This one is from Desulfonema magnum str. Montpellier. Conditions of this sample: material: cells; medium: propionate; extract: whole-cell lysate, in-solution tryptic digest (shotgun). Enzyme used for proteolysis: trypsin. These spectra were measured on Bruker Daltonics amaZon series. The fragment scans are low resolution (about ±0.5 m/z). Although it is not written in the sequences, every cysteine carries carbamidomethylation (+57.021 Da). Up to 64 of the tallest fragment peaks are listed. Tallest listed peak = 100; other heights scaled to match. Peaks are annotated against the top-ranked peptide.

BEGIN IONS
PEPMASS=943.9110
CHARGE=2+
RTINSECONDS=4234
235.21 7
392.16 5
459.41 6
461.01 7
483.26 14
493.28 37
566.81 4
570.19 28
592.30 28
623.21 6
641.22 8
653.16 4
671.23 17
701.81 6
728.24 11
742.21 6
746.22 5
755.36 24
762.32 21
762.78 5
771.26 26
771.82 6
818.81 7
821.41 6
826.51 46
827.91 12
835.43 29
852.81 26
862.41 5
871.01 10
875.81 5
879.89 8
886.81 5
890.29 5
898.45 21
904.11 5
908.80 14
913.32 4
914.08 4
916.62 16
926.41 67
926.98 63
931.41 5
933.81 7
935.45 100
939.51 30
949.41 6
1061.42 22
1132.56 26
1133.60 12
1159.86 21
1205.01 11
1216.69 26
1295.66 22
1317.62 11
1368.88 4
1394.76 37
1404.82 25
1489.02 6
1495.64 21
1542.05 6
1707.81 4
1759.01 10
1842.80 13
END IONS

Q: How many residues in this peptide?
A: Residues: 18.

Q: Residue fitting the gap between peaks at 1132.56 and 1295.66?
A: The spacing comes out at 163.10. That corresponds to tyrosine (Y), residue mass 163.06.

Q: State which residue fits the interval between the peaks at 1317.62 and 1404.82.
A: A residue mass of 87.03, that of serine (S), matches the observed gap of 87.20.

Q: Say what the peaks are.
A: y4 at 392.16 | b4 at 483.26 | y5 at 493.28 | b11++ at 566.81 | b5 at 570.19 | y6 at 592.30 | b6-H2O at 653.16 | b6 at 671.23 | b7 at 728.24 | y7 at 755.36 | y15-H2O++ at 762.32 | y15++ at 771.26 | y8 at 826.51 | y16++ at 835.43 | b17++ at 871.01 | b9-NH3 at 931.41 | y9 at 939.51 | b10 at 1061.42 | b11 at 1132.56 | b11 iso1 at 1133.60 | y11 at 1159.86 | y12 at 1216.69 | b12 at 1295.66 | y13 at 1317.62 | b13 at 1394.76 | y14 at 1404.82 | b14 at 1495.64

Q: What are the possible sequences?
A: GCQHSTGGYLAYVTGTSK (99%)

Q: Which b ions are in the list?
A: b4, b5, b6, b7, b10, b11, b12, b13, b14 and b17.

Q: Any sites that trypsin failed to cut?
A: There are none.